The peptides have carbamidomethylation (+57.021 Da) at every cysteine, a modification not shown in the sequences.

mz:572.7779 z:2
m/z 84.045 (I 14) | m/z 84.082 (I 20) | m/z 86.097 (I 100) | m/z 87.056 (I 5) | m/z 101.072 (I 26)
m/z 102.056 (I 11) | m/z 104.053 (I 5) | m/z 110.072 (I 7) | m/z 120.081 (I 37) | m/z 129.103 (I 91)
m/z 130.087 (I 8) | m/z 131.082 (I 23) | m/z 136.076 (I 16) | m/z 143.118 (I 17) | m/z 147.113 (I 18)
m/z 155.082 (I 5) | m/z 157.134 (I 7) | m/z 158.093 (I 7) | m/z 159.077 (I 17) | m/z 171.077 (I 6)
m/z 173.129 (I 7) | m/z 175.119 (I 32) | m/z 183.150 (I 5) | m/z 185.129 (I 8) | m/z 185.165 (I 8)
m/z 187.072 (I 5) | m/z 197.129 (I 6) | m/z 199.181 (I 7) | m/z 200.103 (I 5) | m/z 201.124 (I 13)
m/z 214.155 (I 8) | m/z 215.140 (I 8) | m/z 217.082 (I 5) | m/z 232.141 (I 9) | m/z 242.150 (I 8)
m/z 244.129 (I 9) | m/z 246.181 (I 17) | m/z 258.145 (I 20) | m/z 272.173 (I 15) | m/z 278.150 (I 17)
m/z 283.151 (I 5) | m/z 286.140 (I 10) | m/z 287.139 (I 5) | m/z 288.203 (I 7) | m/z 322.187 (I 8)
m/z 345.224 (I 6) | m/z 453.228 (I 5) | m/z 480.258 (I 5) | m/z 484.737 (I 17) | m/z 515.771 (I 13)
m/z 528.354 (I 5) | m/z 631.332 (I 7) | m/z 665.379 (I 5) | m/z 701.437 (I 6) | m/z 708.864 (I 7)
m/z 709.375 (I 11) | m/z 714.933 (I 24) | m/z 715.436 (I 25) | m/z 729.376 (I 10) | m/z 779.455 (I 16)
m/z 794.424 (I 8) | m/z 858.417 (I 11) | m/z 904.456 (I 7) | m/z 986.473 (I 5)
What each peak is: 175.119 [y(1) +R] | 322.187 [y(2) +F] | 729.376 [y(5) +FM(+15.99)I] | 858.417 [y(6) +E] | 986.473 [y(7) +Q] | 159.077 [b(2) +SA] | 287.139 [b(3) +Q] | 158.093 [y(1)-17] | 665.379 [y(5)-64] | 794.424 [y(6)-64] | 484.737 [y(7)-18(2+)] | 131.082 [a(2)] | 84.045 [imm E-18] | 86.097 [imm L/I] | 101.072 [imm Q] | 102.056 [imm E] | 104.053 [imm M] | 120.081 [imm F]
Top hit: SAQEFM(+15.99)IFR [99%]
Error: +2.6 ppm
Backbone bonds with an ion: 5 of 8
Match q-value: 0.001
Measured neutral mass: 1143.541 Da
Termini: one end was not made by the enzyme
Stretches of unproven order: S1-A2, F5-I7

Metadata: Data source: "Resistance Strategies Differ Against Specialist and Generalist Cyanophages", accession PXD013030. Sample conditions: organism: Synechococcus; treatment: cyanophage infection. The protein sample was treated with trypsin for digestion. MS instrument: Q Exactive | fragmentation: HCD.